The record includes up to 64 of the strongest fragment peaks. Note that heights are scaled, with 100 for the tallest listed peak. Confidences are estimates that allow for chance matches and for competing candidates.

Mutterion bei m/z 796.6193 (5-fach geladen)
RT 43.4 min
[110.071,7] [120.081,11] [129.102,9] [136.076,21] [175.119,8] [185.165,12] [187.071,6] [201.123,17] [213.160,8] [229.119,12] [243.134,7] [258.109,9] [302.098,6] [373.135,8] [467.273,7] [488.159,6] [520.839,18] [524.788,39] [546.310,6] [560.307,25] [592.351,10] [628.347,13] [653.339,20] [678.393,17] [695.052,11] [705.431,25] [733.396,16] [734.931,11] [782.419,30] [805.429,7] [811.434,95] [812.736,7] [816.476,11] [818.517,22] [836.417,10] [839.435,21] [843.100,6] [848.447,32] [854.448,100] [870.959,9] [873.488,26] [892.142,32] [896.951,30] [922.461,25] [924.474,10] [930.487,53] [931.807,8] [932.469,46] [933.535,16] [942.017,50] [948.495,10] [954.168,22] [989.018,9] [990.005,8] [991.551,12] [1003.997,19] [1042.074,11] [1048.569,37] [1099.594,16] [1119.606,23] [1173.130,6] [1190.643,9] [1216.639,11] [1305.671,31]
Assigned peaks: {"110.071": "imm(H)", "120.081": "imm(F)", "136.076": "imm(Y)", "175.119": "y1", "185.165": "a2", "187.071": "internal-DA", "201.123": "internal-TV", "213.160": "b2", "229.119": "internal-LD", "243.134": "internal-EL", "258.109": "internal-DAA", "302.098": "internal-DDA", "373.135": "internal-EDQ", "467.273": "b8++", "520.839": "y9++", "524.788": "b9++", "560.307": "b10++", "592.351": "b5", "628.347": "y16+++", "653.339": "b12++", "678.393": "y12++", "695.052": "y18+++", "705.431": "b6", "733.396": "y19+++", "734.931": "y13++", "782.419": "y20+++", "811.434": "y21+++", "818.517": "b7", "854.448": "y22+++", "873.488": "y15++", "892.142": "y23+++", "930.487": "y24+++", "933.535": "b8", "942.017": "y16++", "954.168": "y25+++", "991.551": "y17++", "1042.074": "y18++", "1048.569": "b9", "1099.594": "y19++", "1119.606": "b10", "1173.130": "y20++", "1190.643": "b11", "1216.639": "y21++", "1305.671": "b12"}
Likeliest peptide: VILHELLDDAADLESFDTVHNYIAEDQIIRKGAVR 99%
Modified residues: none | Chemical formula: C176H280N48O57 | Calculated mass: 3978.0487 Da | Mass error: +2.9 ppm | Share of listed intensity explained: 77% | Bond coverage: 21 of 34 | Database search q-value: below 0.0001 | Protein: 3'-phosphate/5'-hydroxy nucleic acid ligase (Amuc_0909, B2UQK6) | Protein's organism: Akkermansia muciniphila | Stretches of unproven order: V1-I2, L3-E5, N21-Y22, A24-D26, Q27-V34

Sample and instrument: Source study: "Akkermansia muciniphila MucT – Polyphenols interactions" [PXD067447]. In terms of species, the sample is from Akkermansia muciniphila ATCC BAA-835. Protease used: trypsin. How were the spectra acquired? On Orbitrap Exploris 480, using HCD.